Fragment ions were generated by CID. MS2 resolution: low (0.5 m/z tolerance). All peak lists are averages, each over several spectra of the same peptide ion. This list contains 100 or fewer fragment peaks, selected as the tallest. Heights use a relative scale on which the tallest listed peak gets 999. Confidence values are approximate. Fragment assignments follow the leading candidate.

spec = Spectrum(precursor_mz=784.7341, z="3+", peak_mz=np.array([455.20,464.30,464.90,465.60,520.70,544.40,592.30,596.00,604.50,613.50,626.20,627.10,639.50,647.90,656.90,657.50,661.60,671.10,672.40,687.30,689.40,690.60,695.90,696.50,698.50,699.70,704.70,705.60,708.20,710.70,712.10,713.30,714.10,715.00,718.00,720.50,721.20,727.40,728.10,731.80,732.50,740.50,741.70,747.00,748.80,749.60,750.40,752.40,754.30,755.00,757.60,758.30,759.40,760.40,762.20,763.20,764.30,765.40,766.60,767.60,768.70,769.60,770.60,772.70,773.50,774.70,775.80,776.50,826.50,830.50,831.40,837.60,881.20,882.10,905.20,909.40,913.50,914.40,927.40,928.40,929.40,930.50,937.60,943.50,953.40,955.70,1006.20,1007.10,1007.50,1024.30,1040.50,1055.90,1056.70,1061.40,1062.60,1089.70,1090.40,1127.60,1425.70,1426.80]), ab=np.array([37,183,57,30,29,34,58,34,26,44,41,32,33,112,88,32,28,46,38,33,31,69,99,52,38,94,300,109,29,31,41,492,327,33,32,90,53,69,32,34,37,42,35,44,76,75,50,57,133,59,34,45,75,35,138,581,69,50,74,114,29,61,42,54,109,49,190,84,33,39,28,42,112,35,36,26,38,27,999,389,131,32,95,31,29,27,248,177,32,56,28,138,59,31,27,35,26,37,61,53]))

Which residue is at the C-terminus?
R (arginine).

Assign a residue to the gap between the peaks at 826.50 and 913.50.
A gap of 87.00 fits serine (S), residue mass 87.03.

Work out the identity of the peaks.
464.30  y8(2+)
544.40  y4
592.30  b5
647.90  b12-H2O(2+)
656.90  b12(2+)
672.40  y5
713.30  b13(2+)
720.50  y13(2+)
759.40  y6
760.40  y6 isotope
762.20  b14(2+)
826.50  b7
830.50  y7
881.20  y16(2+)
913.50  b8
914.40  b8 isotope
927.40  y8
928.40  y8 isotope
937.60  y17(2+)
1006.20  y18(2+)
1040.50  y9
1055.90  y19(2+)
1127.60  y10
1425.70  b13
1426.80  b13 isotope

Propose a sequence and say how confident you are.
NKVHLSFSPSQSLPASQTHMR [99%]

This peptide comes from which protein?
Alpha-1-inhibitor 3 (A1i3, P14046), residues 566 to 586; the same sequence is also encoded elsewhere (other genes: 2).